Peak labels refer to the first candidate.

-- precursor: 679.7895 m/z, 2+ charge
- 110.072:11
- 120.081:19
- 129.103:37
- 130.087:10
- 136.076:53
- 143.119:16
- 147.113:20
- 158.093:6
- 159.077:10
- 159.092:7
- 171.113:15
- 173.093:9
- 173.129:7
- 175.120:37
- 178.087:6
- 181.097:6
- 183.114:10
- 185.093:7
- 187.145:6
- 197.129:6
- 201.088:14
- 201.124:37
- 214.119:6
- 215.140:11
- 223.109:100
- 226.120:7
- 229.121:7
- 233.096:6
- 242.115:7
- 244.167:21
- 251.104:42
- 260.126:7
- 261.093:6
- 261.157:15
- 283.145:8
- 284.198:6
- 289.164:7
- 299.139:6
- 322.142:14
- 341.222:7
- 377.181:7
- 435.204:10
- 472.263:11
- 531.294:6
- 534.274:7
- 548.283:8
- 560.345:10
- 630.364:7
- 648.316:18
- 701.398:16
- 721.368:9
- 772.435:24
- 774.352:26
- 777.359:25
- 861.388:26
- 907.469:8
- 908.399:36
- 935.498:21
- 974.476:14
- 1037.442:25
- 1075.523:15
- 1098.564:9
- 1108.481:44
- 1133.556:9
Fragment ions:
175.120	y(1) +R
435.204	y(3) +ME
534.274	y(4) +V
648.316	y(5) +N
777.359	y(6) +E
908.399	y(7) +M
1037.442	y(8) +E
1108.481	y(9) +A
251.104	b(2) +SY
322.142	b(3) +A
158.093	y(1)-NH3
233.096	b(2)-H2O
223.109	a(2)
173.093	int(AE-CO)
201.088	int(AE)
214.119	int(NV)
261.093	int(EM)
136.076	imm. Y
Ranking:
1. SYAEMENVMER, very strong
Molecular formula: C55H87N15O21S2
Error: +0.2 ppm
Share of listed intensity explained: 45%
Cleavages seen: 8 of 10
Precursor neutral mass: 1357.564 Da
Residues the ladder does not order: S1-Y2, M9-E10

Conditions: Proteolysis was carried out with trypsin. The fragmentation method was HCD.